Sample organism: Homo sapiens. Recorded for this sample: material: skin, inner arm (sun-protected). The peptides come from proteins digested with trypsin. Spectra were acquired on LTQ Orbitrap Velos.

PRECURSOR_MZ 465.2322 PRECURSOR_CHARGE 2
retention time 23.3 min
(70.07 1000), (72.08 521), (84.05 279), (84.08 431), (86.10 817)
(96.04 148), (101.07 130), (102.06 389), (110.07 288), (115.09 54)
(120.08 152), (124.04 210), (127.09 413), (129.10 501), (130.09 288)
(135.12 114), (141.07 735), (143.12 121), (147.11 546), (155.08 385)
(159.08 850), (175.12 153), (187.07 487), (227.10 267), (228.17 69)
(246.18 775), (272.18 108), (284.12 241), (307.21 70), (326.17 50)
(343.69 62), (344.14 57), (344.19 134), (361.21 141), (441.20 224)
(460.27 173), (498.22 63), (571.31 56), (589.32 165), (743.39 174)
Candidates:
  GEGPEVDVK (prob. 99%)
Mass error: -0.4 ppm; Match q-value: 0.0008; Protein: Neuroblast differentiation-associated protein AHNAK (AHNAK, Q09666); Protein positions: 1397-1405; Protein's organism: Homo sapiens; Measured neutral mass: 928.450 Da; Order not fixed by the main ion series: G1-E2
Explained peaks:
70.07 P immonium
72.08 V immonium
84.05 E-H2O immonium
84.08 K-NH3 immonium
102.06 E immonium
127.09 internal-GP-CO
129.10 y1-H2O
130.09 y1-NH3
147.11 y1
155.08 internal-GP
159.08 a2
187.07 b2
227.10 internal-PE
228.17 y2-H2O
246.18 y2
284.12 internal-EGP
326.17 internal-PEV
343.69 y6²⁺
344.14 internal-EVD
361.21 y3
441.20 internal-PEVD
460.27 y4
571.31 y5-H2O
589.32 y5
743.39 y7